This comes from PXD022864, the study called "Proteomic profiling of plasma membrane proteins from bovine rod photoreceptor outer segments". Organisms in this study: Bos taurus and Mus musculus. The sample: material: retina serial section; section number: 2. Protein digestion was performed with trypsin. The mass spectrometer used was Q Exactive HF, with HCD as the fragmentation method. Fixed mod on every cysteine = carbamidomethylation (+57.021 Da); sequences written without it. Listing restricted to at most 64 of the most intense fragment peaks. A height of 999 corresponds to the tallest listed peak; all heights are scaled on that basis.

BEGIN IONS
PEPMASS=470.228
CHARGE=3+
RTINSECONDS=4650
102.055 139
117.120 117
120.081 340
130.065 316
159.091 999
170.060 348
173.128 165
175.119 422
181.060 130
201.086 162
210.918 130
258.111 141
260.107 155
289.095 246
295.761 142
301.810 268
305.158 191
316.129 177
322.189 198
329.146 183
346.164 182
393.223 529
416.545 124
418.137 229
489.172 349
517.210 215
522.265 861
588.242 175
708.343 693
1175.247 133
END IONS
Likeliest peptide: VCQEAIWEAFR
Confidence: firm, 99%
Modifications: only the fixed ones; Chemical formula: C63H93N17O18S; Calculated mass: 1407.6605 Da; Explained intensity: 78%; Bonds covered: 8 of 10; Order taken from the database: V1-C2, Q3-E4
Labelled peaks: 102.055 immonium E | 120.081 immonium F | 159.091 immonium W | 175.119 y1 | 201.086 EA internal | 258.111 QE internal | 260.107 b2 | 289.095 CQ internal | 305.158 y2-NH3 | 316.129 WE internal | 322.189 y2 | 329.146 QEA internal | 346.164 y5-NH3(2+) | 393.223 y3 | 418.137 CQE internal | 489.172 CQEA internal | 517.210 b4 | 522.265 y4 | 588.242 b5 | 708.343 y5